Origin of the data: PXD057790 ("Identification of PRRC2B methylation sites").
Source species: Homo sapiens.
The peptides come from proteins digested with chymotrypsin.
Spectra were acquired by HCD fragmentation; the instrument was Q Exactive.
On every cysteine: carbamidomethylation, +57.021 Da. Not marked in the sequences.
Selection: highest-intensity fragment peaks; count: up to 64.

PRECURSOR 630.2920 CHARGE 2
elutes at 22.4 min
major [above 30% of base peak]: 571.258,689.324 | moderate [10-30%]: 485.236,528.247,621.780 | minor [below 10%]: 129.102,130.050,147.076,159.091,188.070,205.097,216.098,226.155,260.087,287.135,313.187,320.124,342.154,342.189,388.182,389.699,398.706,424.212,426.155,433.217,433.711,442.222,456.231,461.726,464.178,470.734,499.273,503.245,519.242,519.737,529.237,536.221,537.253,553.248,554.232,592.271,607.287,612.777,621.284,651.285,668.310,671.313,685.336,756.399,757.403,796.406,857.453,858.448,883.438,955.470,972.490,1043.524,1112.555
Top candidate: QGRGGDPKSGDW
Certainty: 0.99
Precursor error: +0.3 ppm
Intensity explained: 78%
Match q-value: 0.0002
Measured neutral mass: 1258.569 Da
Order not shown by the fragments: Q1-R3
Peak annotations:
205.097  y1+
320.124  y2+
464.178  y4+
592.271  y5+
689.324  y6+
342.189  b3+
456.231  b5+
571.258  b6+
668.310  b7+
796.406  b8+
398.706  b8++
883.438  b9+
442.222  b9++
470.734  b10++
528.247  b11++
671.313  y6-H2O+
529.237  y10-NH3++
553.248  b6-H2O+
554.232  b6-NH3+
651.285  b7-NH3+
389.699  b8-H2O++
433.217  b9-H2O++
433.711  b9-NH3++
461.726  b10-H2O++
519.242  b11-H2O++
519.737  b11-NH3++
621.284  prec-H2O++
621.780  prec-NH3++
226.155  internal-PK
260.087  internal-SGD
313.187  internal-PKS
388.182  internal-KSGD
485.236  internal-PKSGD
159.091  W immonium